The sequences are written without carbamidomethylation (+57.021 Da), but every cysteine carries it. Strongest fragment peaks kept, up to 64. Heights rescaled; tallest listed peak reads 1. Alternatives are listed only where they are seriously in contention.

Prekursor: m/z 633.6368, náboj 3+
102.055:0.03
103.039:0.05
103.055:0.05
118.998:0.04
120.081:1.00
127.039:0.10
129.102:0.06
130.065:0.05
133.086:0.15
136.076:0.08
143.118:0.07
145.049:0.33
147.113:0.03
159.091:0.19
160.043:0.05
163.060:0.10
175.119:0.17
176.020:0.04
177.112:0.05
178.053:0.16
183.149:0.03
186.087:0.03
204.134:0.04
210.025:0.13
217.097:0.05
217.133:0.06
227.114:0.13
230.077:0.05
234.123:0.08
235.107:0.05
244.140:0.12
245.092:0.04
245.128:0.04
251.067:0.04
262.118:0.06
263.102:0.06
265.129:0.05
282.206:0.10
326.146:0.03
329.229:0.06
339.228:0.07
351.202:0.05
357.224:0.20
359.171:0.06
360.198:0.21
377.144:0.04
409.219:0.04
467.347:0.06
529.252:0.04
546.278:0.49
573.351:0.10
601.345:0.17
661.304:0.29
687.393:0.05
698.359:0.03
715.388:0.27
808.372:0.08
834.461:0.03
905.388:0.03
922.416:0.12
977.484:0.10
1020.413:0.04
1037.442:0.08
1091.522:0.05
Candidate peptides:
#1 SRLPFNFDNFDWGQR (prob. 0.99)
Modified residues: none
Precursor error: +1.4 ppm
Bond coverage: 11 of 14
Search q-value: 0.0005
Fragment assignments:
120.08 → immonium F
546.28 → y4
661.30 → y5
715.39 → b6
360.20 → y3
357.22 → b3
159.09 → immonium W
601.35 → b5
175.12 → y1
227.11 → b2-NH3
244.14 → b2
922.42 → y7
573.35 → a5
977.48 → b8
808.37 → y6
234.12 → internal FN-CO
1037.44 → y8
263.10 → internal FD
217.13 → internal PF-CO
359.17 → internal PFN
329.23 → a3
262.12 → internal FN
235.11 → internal FD-CO
687.39 → a6
265.13 → y4-NH3++
230.08 → internal DN
1091.52 → b9
377.14 → internal NFD
1020.41 → y8-NH3
529.25 → y4-NH3
245.13 → internal PF
905.39 → y7-NH3
186.09 → internal GQ
698.36 → b6-NH3

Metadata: Source organism: Macrostomum lignano. Sample details: strain: DV1; material: adhesive footprints. Digest: trypsin. These are HCD spectra acquired on Q Exactive.